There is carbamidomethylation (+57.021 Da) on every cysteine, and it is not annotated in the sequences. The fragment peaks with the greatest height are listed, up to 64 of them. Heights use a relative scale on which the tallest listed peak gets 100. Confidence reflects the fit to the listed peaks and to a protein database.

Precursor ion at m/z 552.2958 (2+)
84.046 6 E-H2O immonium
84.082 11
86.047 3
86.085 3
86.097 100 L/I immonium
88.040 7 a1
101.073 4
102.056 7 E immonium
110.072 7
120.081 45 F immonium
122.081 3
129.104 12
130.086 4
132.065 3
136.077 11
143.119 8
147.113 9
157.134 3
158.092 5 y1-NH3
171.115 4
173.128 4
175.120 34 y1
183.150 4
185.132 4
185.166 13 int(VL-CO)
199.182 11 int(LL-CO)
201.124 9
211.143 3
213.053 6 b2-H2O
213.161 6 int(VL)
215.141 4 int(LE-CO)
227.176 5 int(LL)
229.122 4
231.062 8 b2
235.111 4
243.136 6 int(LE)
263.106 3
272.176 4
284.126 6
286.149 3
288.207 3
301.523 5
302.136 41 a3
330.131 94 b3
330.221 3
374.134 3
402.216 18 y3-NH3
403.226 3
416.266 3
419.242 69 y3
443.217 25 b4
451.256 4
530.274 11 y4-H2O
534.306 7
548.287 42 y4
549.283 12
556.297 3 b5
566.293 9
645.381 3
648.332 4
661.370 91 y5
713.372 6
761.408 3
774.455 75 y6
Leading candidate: [Formyl]-SDVLLEPFR (prob. 0.90)
Molecular formula: C50H78N12O16 | Calculated mass: 1102.5659 Da | Mass error: +10.1 ppm | Matched intensity: 78% | Bond coverage: 6 of 8 | Measured neutral mass: 1102.577 Da | Order not shown by the fragments: S1-D2, P7-F8

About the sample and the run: Organism(s): Homo sapiens. Experimental condition: material: kidney biopsy, formalin-fixed paraffin-embedded; clinical group: focal segmental glomerulosclerosis (children). The protein sample was treated with trypsin for digestion. The peptide ions were fragmented by HCD; the mass spectrometer was Q Exactive HF.